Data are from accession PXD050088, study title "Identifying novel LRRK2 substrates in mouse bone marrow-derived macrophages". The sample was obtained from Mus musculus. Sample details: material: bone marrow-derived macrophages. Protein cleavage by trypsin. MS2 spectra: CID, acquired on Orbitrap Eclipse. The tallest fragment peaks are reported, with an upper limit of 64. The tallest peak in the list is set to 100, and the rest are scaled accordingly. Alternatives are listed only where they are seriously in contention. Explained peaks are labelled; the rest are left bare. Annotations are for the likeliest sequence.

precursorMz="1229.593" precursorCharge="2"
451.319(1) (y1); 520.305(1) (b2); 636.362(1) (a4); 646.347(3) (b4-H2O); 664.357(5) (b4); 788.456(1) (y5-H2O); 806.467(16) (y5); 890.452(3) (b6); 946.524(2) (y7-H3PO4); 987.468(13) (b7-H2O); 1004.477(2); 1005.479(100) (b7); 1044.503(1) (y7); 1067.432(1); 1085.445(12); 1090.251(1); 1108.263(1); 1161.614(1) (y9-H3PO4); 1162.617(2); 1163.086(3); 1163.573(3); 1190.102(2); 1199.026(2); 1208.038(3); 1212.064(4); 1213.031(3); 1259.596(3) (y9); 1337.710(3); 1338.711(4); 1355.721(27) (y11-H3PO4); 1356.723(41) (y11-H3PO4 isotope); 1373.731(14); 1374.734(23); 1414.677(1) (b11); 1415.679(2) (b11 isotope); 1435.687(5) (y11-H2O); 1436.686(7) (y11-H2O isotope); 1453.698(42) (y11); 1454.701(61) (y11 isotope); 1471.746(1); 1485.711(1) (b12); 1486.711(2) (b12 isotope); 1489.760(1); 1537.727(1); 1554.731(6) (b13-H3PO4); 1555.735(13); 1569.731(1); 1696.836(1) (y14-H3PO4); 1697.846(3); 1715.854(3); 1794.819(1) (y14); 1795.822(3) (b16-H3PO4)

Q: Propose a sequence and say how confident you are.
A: (+304.21)-SQGSPEDPPSQAS(+79.97)PGSNK(+304.21) - confident, 99%